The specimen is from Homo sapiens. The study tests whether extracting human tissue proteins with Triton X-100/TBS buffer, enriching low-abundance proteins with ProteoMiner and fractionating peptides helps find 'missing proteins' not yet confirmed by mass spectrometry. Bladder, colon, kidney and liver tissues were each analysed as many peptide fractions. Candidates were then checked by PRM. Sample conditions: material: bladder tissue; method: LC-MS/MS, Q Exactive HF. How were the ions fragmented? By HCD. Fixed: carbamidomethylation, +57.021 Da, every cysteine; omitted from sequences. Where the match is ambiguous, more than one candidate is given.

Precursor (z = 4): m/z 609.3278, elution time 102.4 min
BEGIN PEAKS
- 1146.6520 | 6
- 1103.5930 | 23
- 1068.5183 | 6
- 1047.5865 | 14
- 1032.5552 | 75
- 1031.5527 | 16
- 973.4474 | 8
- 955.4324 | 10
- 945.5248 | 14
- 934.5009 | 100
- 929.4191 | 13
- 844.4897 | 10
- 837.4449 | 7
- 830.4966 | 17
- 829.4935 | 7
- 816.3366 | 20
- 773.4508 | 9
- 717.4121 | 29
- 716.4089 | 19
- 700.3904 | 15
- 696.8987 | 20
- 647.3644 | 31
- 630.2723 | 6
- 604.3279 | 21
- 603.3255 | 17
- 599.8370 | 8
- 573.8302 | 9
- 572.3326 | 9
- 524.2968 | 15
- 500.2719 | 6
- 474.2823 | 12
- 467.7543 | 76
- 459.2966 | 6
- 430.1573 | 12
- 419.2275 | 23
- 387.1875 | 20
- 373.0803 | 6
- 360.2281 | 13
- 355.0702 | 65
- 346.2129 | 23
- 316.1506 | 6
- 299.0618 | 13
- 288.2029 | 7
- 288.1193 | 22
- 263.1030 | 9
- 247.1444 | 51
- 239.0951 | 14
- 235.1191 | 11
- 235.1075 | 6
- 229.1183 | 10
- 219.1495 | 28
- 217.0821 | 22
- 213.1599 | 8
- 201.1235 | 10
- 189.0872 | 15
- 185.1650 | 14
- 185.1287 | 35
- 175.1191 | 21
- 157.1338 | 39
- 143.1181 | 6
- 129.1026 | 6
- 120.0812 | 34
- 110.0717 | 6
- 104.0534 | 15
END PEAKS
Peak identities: 934.50 -> y7, 467.75 -> y7^2, 247.14 -> VF internal, 120.08 -> immonium F, 647.36 -> y10^2, 219.15 -> VF-CO internal, 346.21 -> VFV internal, 419.23 -> y6^2, 288.12 -> b3, 217.08 -> b2, 175.12 -> y1, 696.90 -> y11^2, 816.34 -> b8, 387.19 -> b4, 524.30 -> y8^2, 700.39 -> y5, 189.09 -> a2, 1047.59 -> y8, 185.17 -> LV-CO internal, 929.42 -> b9, 360.23 -> LVF internal, 430.16 -> QDAD internal, 235.12 -> PH internal, 229.12 -> DL internal, 201.12 -> DL-CO internal, 573.83 -> y9^2, 572.33 -> y4, 213.16 -> LV internal, 837.44 -> y6, 459.30 -> LVFV internal, 110.07 -> immonium H, 630.27 -> b6, 1146.65 -> y9
Possible sequences:
1. SEAVQDADLLVFVIPHQFIHR | 99%
PTMs: none | Molecular formula: C112H172N30O31 | Precursor error: +0.7 ppm | Bond coverage: 15 of 20 | Source protein: Glycerol-3-phosphate dehydrogenase 1-like protein (GPD1L, Q8N335) | Location: 82-102 | Organism: Homo sapiens